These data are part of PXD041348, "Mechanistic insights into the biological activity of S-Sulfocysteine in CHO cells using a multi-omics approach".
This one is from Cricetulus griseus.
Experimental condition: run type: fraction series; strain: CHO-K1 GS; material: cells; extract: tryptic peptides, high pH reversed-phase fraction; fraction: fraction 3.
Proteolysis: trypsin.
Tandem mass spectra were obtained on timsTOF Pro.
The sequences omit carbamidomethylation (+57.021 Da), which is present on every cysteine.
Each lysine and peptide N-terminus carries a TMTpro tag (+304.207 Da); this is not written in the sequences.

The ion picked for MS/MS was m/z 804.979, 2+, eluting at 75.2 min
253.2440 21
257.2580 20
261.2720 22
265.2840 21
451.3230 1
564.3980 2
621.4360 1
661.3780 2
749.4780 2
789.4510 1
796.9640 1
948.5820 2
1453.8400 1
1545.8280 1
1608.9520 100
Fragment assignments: 451.3230 is y1; 564.3980 is y2; 661.3780 is b4; 749.4780 is y4; 789.4510 is b5; 948.5820 is y6; 1608.9520 is parent
First choice: EGAVQAGQLK
Reliability: 0.90
Not ruled out: none
Modified residues: only the fixed ones
Monoisotopic mass: 1607.9492 Da
Neutral mass: 1607.943 Da
Specificity: one end was not made by the enzyme
Residues the ladder does not order: E1-V4, G7-Q8